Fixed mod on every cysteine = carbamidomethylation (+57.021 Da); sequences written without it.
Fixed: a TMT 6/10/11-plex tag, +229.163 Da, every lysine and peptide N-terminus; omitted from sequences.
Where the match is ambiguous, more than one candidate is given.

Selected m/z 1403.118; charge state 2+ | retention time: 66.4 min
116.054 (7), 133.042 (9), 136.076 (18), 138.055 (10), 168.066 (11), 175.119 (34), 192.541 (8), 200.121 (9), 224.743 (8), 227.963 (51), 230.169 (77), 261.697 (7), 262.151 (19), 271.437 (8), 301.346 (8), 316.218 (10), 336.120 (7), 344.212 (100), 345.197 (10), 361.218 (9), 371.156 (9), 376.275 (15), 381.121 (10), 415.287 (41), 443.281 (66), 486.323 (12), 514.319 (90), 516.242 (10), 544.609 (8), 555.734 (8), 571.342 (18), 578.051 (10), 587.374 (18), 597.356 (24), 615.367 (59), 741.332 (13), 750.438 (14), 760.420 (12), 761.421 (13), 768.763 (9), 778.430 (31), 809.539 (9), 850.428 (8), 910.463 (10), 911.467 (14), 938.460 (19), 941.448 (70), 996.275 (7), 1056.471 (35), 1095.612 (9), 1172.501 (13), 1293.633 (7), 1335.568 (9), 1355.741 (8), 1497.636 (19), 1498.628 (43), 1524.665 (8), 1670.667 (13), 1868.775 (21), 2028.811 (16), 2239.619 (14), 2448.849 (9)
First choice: NVATYCPTGDYYDDSLGYCVSR [very strong]
Mods: only the fixed ones; Elemental formula: C118[13C]4H178N29[15N]O42S2; Monoisotopic mass: 2804.2261 Da; Explained intensity: 66%; Backbone bonds with an ion: 13 of 21; Precursor neutral mass: 2804.221 Da
Fragment assignments:
* 133.042 = imm C(cam)
* 136.076 = imm Y
* 175.119 = y1
* 230.169 = intact tag
* 262.151 = y2
* 316.218 = a1
* 336.120 = int(GDY)
* 344.212 = b1
* 361.218 = y3
* 371.156 = int(PTGD)
* 381.121 = int(GYC)
* 415.287 = a2
* 443.281 = b2
* 486.323 = a3
* 514.319 = b3
* 587.374 = a4
* 597.356 = b4-H2O
* 615.367 = b4
* 741.332 = y6
* 750.438 = a5
* 760.420 = b5-H2O
* 778.430 = b5
* 910.463 = a6
* 938.460 = b6
* 941.448 = y8
* 1056.471 = y9
* 1497.636 = y12

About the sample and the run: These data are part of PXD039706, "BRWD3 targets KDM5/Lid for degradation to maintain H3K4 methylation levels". Source species: Drosophila melanogaster. Experimental condition: material: embryos; time: 18-24 h after egg laying; extract: anti-HA immunoprecipitation; mixed conditions: BRWD3-HA IP and Oregon-R control IP, 3 replicates each. Digestion: trypsin. Spectra were acquired by HCD fragmentation; the instrument was Orbitrap Fusion.